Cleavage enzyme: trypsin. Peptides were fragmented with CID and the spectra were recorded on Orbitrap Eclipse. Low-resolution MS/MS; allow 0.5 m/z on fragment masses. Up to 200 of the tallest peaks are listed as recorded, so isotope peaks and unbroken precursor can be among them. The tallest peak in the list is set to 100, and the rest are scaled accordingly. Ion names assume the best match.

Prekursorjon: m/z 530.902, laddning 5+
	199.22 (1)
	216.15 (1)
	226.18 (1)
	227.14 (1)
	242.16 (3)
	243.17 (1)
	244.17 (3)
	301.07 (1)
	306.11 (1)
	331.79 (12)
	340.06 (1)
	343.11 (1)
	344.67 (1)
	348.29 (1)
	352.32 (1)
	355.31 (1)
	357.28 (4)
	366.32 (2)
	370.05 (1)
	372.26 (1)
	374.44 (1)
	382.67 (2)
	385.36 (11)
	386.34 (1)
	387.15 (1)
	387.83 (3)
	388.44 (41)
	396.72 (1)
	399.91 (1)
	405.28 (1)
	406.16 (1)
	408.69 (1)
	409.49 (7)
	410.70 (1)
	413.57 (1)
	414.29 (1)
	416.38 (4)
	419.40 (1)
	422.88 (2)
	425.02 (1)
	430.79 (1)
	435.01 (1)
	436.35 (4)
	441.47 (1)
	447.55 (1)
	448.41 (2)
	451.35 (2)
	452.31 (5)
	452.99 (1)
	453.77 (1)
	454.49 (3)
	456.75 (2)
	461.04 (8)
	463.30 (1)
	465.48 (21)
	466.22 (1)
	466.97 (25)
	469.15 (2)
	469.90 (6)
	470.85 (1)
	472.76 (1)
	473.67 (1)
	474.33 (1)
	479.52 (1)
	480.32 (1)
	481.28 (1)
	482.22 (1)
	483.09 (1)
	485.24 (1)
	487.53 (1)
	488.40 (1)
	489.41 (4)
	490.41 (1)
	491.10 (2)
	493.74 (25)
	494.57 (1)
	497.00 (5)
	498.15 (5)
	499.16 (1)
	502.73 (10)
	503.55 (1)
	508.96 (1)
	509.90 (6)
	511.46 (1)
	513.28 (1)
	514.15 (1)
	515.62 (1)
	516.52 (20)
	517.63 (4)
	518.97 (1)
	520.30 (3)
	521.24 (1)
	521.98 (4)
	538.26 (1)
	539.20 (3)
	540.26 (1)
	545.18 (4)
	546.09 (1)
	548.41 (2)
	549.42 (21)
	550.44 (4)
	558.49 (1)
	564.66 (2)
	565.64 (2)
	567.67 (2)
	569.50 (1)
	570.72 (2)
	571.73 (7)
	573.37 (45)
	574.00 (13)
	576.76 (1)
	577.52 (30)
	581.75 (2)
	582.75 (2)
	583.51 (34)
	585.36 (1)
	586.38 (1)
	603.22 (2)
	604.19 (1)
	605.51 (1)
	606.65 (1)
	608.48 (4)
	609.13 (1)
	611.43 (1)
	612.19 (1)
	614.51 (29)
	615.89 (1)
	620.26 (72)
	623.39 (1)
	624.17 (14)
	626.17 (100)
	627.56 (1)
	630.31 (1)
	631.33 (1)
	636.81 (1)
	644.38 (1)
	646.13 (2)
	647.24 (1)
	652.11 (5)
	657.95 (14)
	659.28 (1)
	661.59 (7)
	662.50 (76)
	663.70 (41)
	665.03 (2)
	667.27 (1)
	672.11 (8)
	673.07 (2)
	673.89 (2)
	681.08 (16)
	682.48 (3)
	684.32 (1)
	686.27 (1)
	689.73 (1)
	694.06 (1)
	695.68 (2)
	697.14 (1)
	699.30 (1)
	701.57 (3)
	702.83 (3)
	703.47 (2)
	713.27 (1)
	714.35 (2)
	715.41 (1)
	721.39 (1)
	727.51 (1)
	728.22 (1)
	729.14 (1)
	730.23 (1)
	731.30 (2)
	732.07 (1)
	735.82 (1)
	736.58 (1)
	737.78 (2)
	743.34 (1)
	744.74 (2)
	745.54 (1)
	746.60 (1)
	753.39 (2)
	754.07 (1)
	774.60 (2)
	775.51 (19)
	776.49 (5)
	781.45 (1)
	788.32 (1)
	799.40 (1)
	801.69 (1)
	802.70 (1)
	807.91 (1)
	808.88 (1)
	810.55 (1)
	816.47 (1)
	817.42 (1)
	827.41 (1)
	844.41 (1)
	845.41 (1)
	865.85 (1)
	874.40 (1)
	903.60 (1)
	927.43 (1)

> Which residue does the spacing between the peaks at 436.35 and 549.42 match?
Gap: 113.07 | Match: leucine or isoleucine (L/I) | Residue mass: 113.08

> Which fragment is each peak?
385.36 y3 +PLR, 466.97 y5²⁺ +DK[TMTpro], 516.52 y6²⁺ +V, 573.37 y7²⁺ +N, 624.17 y8²⁺ +T, 681.08 y9²⁺ +N, 583.51 y13³⁺, 626.17 y14³⁺ +Q, 436.35 b1 +[TMTpro]-M, 549.42 b2 +I, 662.50 b3 +L, 331.79 b3²⁺, 775.51 b4 +I, 388.44 b4²⁺, 577.52 y13-H2O³⁺, 657.95 y15-H2O³⁺, 386.34 y3 M+1, 550.44 b2 M+1, 663.70 b3 M+1, 776.49 b4 M+1

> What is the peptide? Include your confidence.
[TMTpro]-MILIQDGSQNTNVDK[TMTpro]PLR - 0.99

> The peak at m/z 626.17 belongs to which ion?
The signal at m/z 626.17 corresponds to y14³⁺, namely the last 14 residues (QDGSQNTNVDKPLR), charge 3+.

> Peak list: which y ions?
y3, y5, y6, y7, y8, y9, y13 and y14.

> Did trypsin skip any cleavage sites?
None present.

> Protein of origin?
Far upstream element-binding protein 2 (KHSRP, Q92945), residues 267 to 284.